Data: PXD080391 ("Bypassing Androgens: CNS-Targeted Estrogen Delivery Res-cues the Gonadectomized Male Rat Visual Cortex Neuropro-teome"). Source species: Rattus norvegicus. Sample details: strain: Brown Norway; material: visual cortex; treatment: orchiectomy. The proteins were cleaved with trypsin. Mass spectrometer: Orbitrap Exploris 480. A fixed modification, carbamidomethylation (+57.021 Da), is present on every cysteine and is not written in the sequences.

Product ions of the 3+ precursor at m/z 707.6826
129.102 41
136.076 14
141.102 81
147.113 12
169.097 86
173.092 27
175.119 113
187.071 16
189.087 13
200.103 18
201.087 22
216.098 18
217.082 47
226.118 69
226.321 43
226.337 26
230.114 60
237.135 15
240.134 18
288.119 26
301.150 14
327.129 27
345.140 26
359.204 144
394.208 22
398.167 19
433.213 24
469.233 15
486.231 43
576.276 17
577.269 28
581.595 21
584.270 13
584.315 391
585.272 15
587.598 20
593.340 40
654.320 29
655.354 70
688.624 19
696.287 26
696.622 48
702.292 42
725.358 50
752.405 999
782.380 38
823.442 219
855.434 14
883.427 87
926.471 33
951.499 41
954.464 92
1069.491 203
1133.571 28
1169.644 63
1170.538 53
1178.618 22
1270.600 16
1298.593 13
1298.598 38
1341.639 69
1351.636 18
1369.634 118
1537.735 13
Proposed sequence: EAERPAAGTADTQAPAPQPSR [secure]
Modified residues: none
Calculated monoisotopic mass: 2120.0247 Da
Error: +0.6 ppm
Explained intensity: 84%
Bond coverage: 15 of 20
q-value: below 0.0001
Residues whose order the peaks leave open: E1-A2, E3-R4, P5-A6, P17-Q18, P19-S20
Peak assignments: y1 = 175.119, y3 = 359.204, y5 = 584.315, y6 = 655.354, y7 = 752.405, y8 = 823.442, y9 = 951.499, b2 = 201.087, b4 = 486.231, b6 = 654.320, b7 = 725.358, b8 = 782.380, b9 = 883.427, b10 = 954.464, b11 = 1069.491, b12 = 1170.538, b13 = 1298.598, b14 = 1369.634, b16 = 1537.735, b9-H2O(2+) = 433.213, a2 = 173.092, a9 = 855.434, a10 = 926.471, a13 = 1270.600, a14 = 1341.639, int PA-CO = 141.102, int PA = 169.097, int AD = 187.071, int DT-CO = 189.087, int QA = 200.103, int DT = 217.082, int PQ = 226.118, int TQ = 230.114, int PAA = 240.134, int TAD = 288.119, int TQA = 301.150, int DTQ-H2O = 327.129, int DTQ = 345.140, int PAPQ = 394.208